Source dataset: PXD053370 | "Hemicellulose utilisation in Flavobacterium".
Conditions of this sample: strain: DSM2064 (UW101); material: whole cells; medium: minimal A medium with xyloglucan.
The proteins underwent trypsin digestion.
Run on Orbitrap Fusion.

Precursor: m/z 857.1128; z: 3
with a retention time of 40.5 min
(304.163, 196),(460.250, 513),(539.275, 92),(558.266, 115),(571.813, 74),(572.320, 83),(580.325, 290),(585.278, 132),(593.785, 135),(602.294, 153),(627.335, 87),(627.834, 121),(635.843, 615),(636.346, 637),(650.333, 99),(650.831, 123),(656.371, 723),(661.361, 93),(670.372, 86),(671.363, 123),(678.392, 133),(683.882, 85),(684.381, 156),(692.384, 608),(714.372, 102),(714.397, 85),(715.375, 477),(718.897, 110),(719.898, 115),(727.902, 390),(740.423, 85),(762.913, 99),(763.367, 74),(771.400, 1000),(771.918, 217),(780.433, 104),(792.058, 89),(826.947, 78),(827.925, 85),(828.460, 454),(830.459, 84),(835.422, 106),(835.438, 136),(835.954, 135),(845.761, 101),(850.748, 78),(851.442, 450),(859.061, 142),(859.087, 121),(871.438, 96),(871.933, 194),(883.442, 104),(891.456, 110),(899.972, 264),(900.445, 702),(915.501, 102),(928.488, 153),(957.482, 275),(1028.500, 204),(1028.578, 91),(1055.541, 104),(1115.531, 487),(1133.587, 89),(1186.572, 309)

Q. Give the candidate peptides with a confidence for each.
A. {"KVNEMILSLNQLASQEDPVGVER": 0.99}

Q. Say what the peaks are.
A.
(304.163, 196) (y2),(460.250, 513) (y4),(539.275, 92) (n/a),(558.266, 115) (y10²⁺),(571.813, 74) (b10²⁺),(572.320, 83) (b10²⁺ 13C),(580.325, 290) (n/a),(585.278, 132) (b5-NH3),(593.785, 135) (y11²⁺),(602.294, 153) (b5),(627.335, 87) (b11-NH3²⁺),(627.834, 121) (b11-NH3²⁺ 13C),(635.843, 615) (b11²⁺),(636.346, 637) (b11²⁺ 13C),(650.333, 99) (y12²⁺),(650.831, 123) (y12²⁺ 13C),(656.371, 723) (y6),(661.361, 93) (n/a),(670.372, 86) (n/a),(671.363, 123) (n/a),(678.392, 133) (n/a),(683.882, 85) (b12-NH3²⁺),(684.381, 156) (n/a),(692.384, 608) (b12²⁺),(714.372, 102) (n/a),(714.397, 85) (n/a),(715.375, 477) (b6),(718.897, 110) (b13-H2O²⁺),(719.898, 115) (n/a),(727.902, 390) (b13²⁺),(740.423, 85) (n/a),(762.913, 99) (b14-NH3²⁺),(763.367, 74) (n/a),(771.400, 1000) (y7),(771.918, 217) (n/a),(780.433, 104) (n/a),(792.058, 89) (n/a),(826.947, 78) (b15-NH3²⁺),(827.925, 85) (y15²⁺),(828.460, 454) (b7),(830.459, 84) (n/a),(835.422, 106) (n/a),(835.438, 136) (b15²⁺),(835.954, 135) (n/a),(845.761, 101) (n/a),(850.748, 78) (n/a),(851.442, 450) (precursor-NH3³⁺),(859.061, 142) (n/a),(859.087, 121) (n/a),(871.438, 96) (y16²⁺),(871.933, 194) (y16²⁺ 13C),(883.442, 104) (n/a),(891.456, 110) (b16-NH3²⁺),(899.972, 264) (b16²⁺),(900.445, 702) (y8),(915.501, 102) (b8),(928.488, 153) (n/a),(957.482, 275) (b17²⁺),(1028.500, 204) (y9),(1028.578, 91) (b9),(1055.541, 104) (b19²⁺),(1115.531, 487) (y10),(1133.587, 89) (b21²⁺),(1186.572, 309) (y11)

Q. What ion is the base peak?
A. That peak, m/z 771.400, is y7: the last 7 residues (DPVGVER), charge 1+.